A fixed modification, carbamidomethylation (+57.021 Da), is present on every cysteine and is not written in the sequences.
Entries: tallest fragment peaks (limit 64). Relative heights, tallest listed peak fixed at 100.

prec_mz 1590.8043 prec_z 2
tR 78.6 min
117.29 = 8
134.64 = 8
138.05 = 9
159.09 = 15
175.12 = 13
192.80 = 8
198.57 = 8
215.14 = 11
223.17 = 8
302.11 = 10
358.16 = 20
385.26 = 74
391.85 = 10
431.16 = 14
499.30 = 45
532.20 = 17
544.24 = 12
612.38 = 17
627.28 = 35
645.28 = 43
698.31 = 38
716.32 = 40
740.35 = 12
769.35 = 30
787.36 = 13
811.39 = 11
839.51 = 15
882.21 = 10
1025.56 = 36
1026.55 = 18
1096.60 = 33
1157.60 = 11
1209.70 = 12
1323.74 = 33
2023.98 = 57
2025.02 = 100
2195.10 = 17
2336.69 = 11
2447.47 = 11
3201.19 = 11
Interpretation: ITWDELAASGLPSCDAAVNLAGENILNPLR
How sure: high, 90%
PTMs: only the fixed ones | Formula: C138H222N38O46S | Intensity explained: 53% | Bonds covered: 12 of 29 | From protein: Epimerase family protein SDR39U1 (SDR39U1, Q9NRG7) | Residues: 39-68 | Protein's organism: Homo sapiens | Precursor neutral mass: 3179.594 Da
What each peak is:
y3: 385.26
y4: 499.30
b5: 645.28
y9: 1025.56
b5-H2O: 627.28
y12: 1323.74
y10: 1096.60
internal-DEL: 358.16
internal-TWDE: 532.20
y5: 612.38
imm W: 159.09
y7: 839.51
internal-WDE: 431.16
y1: 175.12
y11: 1209.70
internal-WDEL: 544.24
b7-H2O: 811.39
b11: 1157.60
b2: 215.14
internal-WD: 302.11

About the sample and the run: Sample from Homo sapiens. Conditions of this sample: run type: fraction series; material: kidney cortex biopsy, pooled; fraction: gel slice 17. Protease used: trypsin. Acquisition instrument: Q Exactive HF.